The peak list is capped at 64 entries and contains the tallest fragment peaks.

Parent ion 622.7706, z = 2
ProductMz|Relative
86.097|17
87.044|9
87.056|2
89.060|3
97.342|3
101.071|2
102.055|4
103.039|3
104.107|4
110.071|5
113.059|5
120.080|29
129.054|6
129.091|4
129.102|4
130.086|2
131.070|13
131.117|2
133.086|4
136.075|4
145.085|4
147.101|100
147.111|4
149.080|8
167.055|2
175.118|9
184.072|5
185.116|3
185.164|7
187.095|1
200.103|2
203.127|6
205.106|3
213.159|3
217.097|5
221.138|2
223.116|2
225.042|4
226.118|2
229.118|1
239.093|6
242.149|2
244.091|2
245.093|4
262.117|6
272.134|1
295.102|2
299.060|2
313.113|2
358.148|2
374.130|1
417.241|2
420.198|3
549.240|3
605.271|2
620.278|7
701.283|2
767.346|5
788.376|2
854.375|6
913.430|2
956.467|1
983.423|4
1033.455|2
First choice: FNESFAEMNR
Probability correct: 99%
Next best: n/a
Modifications: none
Elemental formula: C53H77N15O18S
Error: -2.0 ppm
Bond coverage: 7 of 9
Stretches of unproven order: F1-N2, M8-N9
Assignments: 120.080 (imm. F); 175.118 (y1); 620.278 (y5); 262.117 (b2); 854.375 (y7); 767.346 (y6); 245.093 (b2-NH3); 983.423 (y8); 102.055 (imm. E); 420.198 (y3); 549.240 (y4); 87.056 (imm. N); 374.130 (b3-NH3); 272.134 (y2-NH3)

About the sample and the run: The sample was obtained from Sus scrofa domesticus. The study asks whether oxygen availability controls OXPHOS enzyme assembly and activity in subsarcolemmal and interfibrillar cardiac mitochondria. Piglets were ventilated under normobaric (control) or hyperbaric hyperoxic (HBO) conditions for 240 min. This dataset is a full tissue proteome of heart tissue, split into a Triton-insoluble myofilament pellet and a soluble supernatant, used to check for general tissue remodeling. Sample details: material: heart tissue (left ventricle); treatment: control (normobaric ventilation); extract: Triton X-100 insoluble pellet (myofilaments). Protease used: trypsin. Tandem mass spectra were obtained on Q Exactive by means of HCD fragmentation.